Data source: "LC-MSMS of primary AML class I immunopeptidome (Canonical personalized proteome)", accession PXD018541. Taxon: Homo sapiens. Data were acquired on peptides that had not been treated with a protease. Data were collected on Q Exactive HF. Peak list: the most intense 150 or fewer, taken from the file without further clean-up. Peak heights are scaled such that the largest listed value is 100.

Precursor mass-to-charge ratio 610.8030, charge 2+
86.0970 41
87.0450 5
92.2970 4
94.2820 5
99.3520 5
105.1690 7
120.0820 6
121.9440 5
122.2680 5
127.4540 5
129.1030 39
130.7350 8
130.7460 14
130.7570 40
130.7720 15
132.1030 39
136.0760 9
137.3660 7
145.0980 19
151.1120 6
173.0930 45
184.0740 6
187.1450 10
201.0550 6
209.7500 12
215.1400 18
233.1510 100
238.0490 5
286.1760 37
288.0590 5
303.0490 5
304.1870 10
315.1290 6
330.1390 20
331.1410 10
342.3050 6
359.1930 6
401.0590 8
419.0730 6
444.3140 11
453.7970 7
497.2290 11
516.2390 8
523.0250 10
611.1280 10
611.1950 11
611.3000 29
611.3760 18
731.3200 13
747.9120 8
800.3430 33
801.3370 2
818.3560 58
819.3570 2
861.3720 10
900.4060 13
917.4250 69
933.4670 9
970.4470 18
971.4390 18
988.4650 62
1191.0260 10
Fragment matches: 132.1030 [y(1) +L]; 233.1510 [y(2) +T]; 304.1870 [y(3) +A]; 516.2390 [b(4)]; 731.3200 [b(6) +TN]; 818.3560 [b(7) +S]; 917.4250 [b(8) +V]; 988.4650 [b(9) +A]; 215.1400 [y(2)-H2O]; 286.1760 [y(3)-H2O]; 800.3430 [b(7)-H2O]; 900.4060 [b(8)-NH3]; 970.4470 [b(9)-H2O]; 359.1930 [a(3)]; 145.0980 [int AT-CO]; 173.0930 [int AT]; 86.0970 [immonium L/I]; 819.3570 [b(7) M+1]
Leading candidate: KEEETNSVATL
Est. probability: 99%
Also possible: -
Elemental formula: C50H85N13O22; Calculated monoisotopic mass: 1219.5932 Da; Explained intensity: 57%; Bonds covered: 6 of 10; From protein: TLR adapter interacting with SLC15A4 on the lysosome (TASL, Q9HAI6); Neutral mass: 1219.591 Da; Stretches of unproven order: K1-E4, T5-N6